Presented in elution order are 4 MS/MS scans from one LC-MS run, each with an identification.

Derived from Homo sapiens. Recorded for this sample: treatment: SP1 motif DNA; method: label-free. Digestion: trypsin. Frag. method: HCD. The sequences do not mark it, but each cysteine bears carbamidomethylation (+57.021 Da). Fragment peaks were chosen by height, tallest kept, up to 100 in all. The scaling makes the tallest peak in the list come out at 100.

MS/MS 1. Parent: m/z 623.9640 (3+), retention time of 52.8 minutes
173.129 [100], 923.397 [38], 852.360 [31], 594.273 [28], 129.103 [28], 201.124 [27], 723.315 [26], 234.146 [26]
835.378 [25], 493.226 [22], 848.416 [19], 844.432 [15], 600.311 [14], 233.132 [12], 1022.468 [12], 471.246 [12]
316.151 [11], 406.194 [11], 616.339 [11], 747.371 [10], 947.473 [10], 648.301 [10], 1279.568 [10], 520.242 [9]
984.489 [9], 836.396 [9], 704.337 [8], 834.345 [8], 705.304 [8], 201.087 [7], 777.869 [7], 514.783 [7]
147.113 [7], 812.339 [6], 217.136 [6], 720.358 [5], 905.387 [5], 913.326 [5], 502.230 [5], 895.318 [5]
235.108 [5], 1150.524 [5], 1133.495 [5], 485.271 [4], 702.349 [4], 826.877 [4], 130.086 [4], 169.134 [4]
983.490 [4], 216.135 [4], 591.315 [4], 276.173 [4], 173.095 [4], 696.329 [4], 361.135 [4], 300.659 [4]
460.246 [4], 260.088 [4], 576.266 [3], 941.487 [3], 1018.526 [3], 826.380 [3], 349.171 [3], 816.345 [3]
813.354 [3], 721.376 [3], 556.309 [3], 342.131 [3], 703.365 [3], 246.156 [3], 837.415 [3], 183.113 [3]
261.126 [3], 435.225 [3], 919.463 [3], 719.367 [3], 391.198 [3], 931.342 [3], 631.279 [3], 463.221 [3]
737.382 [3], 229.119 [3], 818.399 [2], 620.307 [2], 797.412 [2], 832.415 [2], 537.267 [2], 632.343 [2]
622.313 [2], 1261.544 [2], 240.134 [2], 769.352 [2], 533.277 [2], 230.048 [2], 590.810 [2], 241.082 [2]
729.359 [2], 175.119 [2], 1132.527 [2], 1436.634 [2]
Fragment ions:
- y1, 147.113
- y2, 234.146
- y3, 349.171
- y4, 406.194
- y5, 493.226
- y6, 594.273
- y7, 723.315
- y8, 852.360
- y9, 923.397
- y10, 1022.468
- y11, 1150.524
- y12, 1279.568
- y13(2+), 704.337
- y14(2+), 777.869
- y15(2+), 835.378
- b2, 201.124
- b3, 316.151
- b4, 463.221
- b5, 591.315
- b6, 720.358
- b7, 848.416
- b9, 1018.526
- y1-H2O, 129.103
- y1-NH3, 130.086
- y2-H2O, 216.135
- y6-H2O, 576.266
- y7-H2O, 705.304
- y8-H2O, 834.345
- y9-H2O, 905.387
- y11-NH3, 1133.495
- y12-H2O(2+), 631.279
- y14-NH3(2+), 769.352
- y15-H2O(2+), 826.380
- y15-NH3(2+), 826.877
- b2-H2O, 183.113
- b6-H2O, 702.349
- a2, 173.129
- a4, 435.225
- int. AE, 201.087
- int. LD, 229.119
- int. SGD, 260.088
- int. FK, 276.173
- int. TSGD, 361.135
- int. DFK, 391.198
- int. KEQV, 485.271
- int. DFKE, 520.242
- int. FKEQ, 533.277
Candidates:
1) SLDFKEQVAEETSGDSK, probability 99%
Elemental formula: C78H124N20O33
Calculated mass: 1868.8640 Da

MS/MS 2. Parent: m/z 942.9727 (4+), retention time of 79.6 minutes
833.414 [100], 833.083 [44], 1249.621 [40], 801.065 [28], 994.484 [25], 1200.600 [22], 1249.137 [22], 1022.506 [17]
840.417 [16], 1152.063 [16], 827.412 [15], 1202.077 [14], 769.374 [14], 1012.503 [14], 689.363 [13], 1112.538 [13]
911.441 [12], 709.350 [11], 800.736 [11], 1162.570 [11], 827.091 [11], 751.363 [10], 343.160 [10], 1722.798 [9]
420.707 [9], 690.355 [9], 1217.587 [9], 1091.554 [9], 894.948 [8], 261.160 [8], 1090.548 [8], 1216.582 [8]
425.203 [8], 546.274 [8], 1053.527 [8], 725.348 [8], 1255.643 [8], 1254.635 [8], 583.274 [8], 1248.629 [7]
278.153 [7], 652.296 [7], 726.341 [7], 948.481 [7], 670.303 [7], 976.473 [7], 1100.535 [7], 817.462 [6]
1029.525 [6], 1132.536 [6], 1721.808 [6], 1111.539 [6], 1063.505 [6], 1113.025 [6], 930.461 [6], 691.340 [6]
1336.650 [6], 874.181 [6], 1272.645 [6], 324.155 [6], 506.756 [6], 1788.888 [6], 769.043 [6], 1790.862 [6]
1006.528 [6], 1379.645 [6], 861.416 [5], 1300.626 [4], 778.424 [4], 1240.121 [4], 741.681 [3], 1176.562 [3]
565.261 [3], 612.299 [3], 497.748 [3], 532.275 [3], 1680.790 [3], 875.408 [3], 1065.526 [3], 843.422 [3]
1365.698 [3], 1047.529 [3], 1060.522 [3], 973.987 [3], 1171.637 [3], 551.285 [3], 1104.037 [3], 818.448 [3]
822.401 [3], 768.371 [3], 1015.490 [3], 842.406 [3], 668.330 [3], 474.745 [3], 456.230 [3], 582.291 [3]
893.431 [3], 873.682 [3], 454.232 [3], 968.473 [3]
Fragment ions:
- y2, 278.153
- y6, 690.355
- y7, 818.448
- y10, 1091.554
- y10(2+), 546.274
- y11, 1162.570
- y12, 1249.621
- y13, 1336.650
- y18, 1788.888
- y18(2+), 894.948
- y20(2+), 973.987
- y24(2+), 1152.063
- y24(3+), 768.371
- y25(2+), 1200.600
- y25(3+), 800.736
- y26(2+), 1249.137
- y26(3+), 833.083
- b2, 261.160
- b8, 843.422
- b9, 930.461
- b10, 1029.525
- b13, 1272.645
- y26-H2O(2+), 1240.121
- b13-H2O, 1254.635
- int. PPE, 324.155
- int. PPET, 425.203
- int. PPSTA, 454.232
- int. PPPSTA, 551.285
- int. PPETSA, 583.274
- y25(3+) M+1, 801.065
- y26(3+) M+1, 833.414
- b13-H2O M+1, 1255.643
Candidates:
1) IFPPETSASVAATPPPSTASAPAAVNSSASADKPLSN(+0.98)MK, probability 90%
Elemental formula: C163H262N42O58S
Calculated mass: 3767.8564 Da

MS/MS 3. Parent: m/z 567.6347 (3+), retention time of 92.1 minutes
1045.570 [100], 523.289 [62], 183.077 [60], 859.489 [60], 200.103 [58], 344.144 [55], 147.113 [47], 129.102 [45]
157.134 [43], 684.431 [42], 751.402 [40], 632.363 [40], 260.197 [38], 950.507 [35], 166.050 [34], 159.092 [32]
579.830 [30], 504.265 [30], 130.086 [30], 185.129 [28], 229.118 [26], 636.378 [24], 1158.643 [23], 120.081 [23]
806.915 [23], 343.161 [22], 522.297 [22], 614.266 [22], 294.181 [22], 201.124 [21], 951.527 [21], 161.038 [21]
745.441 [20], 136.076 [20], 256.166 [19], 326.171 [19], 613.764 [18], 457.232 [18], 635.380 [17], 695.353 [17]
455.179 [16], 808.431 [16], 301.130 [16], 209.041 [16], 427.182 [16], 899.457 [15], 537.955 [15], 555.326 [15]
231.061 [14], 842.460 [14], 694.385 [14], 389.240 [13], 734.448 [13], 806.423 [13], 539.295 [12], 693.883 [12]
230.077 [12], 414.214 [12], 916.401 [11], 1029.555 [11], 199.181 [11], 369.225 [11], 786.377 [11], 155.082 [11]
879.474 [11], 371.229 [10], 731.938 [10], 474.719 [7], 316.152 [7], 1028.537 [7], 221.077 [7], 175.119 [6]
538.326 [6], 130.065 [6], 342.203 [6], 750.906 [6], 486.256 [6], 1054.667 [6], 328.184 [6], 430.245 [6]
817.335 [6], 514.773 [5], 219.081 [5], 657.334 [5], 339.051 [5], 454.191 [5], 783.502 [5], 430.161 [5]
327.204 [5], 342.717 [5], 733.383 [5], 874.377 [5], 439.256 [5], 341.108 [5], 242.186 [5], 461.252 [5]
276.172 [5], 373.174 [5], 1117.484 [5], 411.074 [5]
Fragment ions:
- y1, 147.113
- y2, 260.197
- y3, 389.240
- y4, 504.265
- y5, 632.363
- y6, 745.441
- y7, 859.489
- y7(2+), 430.245
- y8, 1045.570
- y8(2+), 523.289
- y9, 1158.643
- y9(2+), 579.830
- y10(2+), 636.378
- y11(2+), 693.883
- y12(2+), 751.402
- b2, 200.103
- b4, 430.161
- y1-H2O, 129.102
- y1-NH3, 130.086
- y2-H2O, 242.186
- y3-H2O, 371.229
- y4-H2O, 486.256
- y7-NH3, 842.460
- y8-NH3, 1028.537
- y8-NH3(2+), 514.773
- y13-H2O(2+), 806.423
- y13-NH3(2+), 806.915
- b2-NH3, 183.077
- int. DL-CO, 201.124
- int. DL, 229.118
- int. N(+0.98)D, 231.061
- int. WN, 301.130
- int. DLI, 342.203
- int. N(+0.98)DL, 344.144
- int. KDE, 373.174
- int. IWN, 414.214
- int. N(+0.98)DLI, 457.232
- imm(W), 159.092
- y11(2+) M+1, 694.385
Candidates:
1) AQN(+0.98)DLIWNIKDELK, probability 99%
Elemental formula: C76H121N19O25
Calculated mass: 1699.8781 Da

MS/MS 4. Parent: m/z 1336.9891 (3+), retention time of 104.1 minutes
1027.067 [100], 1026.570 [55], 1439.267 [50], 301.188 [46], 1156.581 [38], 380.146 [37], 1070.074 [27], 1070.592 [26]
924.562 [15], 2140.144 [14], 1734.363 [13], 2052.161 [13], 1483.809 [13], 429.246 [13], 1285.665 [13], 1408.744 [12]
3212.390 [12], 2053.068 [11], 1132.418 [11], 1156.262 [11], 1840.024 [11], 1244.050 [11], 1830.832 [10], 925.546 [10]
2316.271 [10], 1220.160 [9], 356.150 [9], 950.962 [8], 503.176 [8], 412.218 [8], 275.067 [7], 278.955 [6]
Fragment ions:
- y3, 301.188
- y4, 429.246
- y9, 924.562
- y19, 2052.161
- y19(2+), 1026.570
- y20(2+), 1070.074
- y23(2+), 1220.160
- y24(2+), 1285.665
- y27(2+), 1439.267
- b3, 380.146
- b9, 1132.418
- y4-NH3, 412.218
- y17-H2O, 1840.024
- y19(2+) M+1, 1027.067
Candidates:
1) TDYYPEEM(+15.99)SPPLMNSVSPPQALLQENHPSVIVQPGK, probability 90%
Elemental formula: C177H274N44O58S2
Calculated mass: 4007.9285 Da